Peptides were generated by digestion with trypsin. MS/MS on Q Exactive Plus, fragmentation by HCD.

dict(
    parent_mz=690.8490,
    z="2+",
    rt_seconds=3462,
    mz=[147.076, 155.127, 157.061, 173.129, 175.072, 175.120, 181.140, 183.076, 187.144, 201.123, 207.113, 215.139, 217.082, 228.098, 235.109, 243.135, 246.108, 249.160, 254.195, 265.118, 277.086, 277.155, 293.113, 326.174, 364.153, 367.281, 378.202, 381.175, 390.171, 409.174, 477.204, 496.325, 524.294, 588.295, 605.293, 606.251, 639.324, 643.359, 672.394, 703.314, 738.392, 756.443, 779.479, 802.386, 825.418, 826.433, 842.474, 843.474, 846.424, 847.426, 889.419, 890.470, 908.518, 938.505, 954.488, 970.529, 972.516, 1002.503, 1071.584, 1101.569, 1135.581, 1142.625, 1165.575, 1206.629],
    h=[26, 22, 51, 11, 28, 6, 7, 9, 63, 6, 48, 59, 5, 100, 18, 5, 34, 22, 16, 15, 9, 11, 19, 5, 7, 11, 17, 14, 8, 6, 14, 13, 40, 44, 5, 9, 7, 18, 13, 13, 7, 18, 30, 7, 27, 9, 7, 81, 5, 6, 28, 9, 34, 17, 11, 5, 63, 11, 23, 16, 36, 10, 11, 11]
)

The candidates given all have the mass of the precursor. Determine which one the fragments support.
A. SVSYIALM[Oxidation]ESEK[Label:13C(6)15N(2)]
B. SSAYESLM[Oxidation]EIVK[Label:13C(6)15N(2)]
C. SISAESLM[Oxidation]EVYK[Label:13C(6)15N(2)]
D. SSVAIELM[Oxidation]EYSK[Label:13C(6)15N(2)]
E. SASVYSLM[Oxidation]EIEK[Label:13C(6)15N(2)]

Select B (SSAYESLM[Oxidation]EIVK[Label:13C(6)15N(2)]). The b and y ion matches total 1 for A, 13 for B, 2 for C, 4 for D and 3 for E.

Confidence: almost certain, 99%
Marked peaks: y1 = 155.127, y2 = 254.195, y3 = 367.281, y4 = 496.325, y5 = 643.359, y6 = 756.443, y7 = 843.474, y8 = 972.516, y9 = 1135.581, y10 = 1206.629, b2 = 175.072, b3 = 246.108, b4 = 409.174, y7-CH4SO = 779.479, y8-CH4SO = 908.518, y9-CH4SO = 1071.584, y10-CH4SO = 1142.625, b2-H2O = 157.061, b3-H2O = 228.098, a2 = 147.076, a4 = 381.175, internal SL-CO = 173.129, internal SL = 201.123, internal AY-CO = 207.113, internal EI-CO = 215.139, internal ES = 217.082, internal AY = 235.109, internal EI = 243.135, internal YE-CO = 265.118, internal M[Oxidation]E = 277.086, internal YE = 293.113, internal AYE = 364.153, internal LM[Oxidation]E = 390.171, internal ESLM[Oxidation] = 477.204